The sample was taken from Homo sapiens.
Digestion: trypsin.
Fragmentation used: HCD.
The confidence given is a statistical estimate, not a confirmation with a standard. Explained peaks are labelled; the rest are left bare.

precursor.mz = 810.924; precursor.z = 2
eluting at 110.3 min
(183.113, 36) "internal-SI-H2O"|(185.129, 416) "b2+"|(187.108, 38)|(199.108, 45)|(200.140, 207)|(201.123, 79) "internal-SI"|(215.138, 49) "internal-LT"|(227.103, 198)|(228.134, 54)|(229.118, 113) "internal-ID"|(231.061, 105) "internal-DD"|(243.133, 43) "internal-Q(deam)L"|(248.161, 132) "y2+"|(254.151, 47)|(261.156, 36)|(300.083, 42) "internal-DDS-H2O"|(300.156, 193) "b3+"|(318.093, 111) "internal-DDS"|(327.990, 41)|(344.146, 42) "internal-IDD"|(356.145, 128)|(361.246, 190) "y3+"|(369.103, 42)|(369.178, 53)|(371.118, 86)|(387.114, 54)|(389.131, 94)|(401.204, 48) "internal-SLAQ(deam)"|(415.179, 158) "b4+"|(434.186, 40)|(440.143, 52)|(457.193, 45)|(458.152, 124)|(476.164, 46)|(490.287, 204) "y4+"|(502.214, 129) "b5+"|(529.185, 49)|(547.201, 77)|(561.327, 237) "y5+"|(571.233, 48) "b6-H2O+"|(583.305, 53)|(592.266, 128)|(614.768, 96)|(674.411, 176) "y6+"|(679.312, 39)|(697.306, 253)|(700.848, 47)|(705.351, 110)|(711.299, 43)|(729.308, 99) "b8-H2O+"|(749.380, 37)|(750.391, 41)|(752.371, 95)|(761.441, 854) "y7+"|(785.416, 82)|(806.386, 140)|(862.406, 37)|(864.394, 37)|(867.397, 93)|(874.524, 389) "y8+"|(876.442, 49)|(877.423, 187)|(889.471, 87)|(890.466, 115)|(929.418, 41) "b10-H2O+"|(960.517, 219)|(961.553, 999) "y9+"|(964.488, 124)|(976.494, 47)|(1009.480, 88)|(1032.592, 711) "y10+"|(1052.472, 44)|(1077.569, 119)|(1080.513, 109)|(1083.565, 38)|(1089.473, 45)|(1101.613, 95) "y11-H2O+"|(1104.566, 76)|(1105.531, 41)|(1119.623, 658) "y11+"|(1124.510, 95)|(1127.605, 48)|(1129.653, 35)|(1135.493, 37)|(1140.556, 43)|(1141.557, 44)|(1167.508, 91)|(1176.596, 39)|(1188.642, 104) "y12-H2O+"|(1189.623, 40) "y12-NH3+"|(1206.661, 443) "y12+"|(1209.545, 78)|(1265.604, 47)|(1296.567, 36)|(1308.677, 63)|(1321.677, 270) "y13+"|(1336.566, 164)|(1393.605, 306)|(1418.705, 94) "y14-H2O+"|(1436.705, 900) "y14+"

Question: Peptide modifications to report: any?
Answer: Yes; deamidation on Q13.

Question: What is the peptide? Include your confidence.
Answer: AIDDSSASISLAQ(deam)LTK
Est. probability: 99%
Other candidates: none

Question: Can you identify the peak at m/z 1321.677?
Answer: Ion y13+ is the peak at m/z 1321.677: the last 13 residues (DSSASISLAQLTK), charge 1+.

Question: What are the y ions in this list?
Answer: y2, y3, y4, y5, y6, y7, y8, y9, y10, y11, y12, y13 and y14.

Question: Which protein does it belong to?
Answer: E3 ubiquitin-protein ligase RBBP6 (RBBP6, Q7Z6E9), residues 101 to 116.

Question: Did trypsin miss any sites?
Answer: Zero.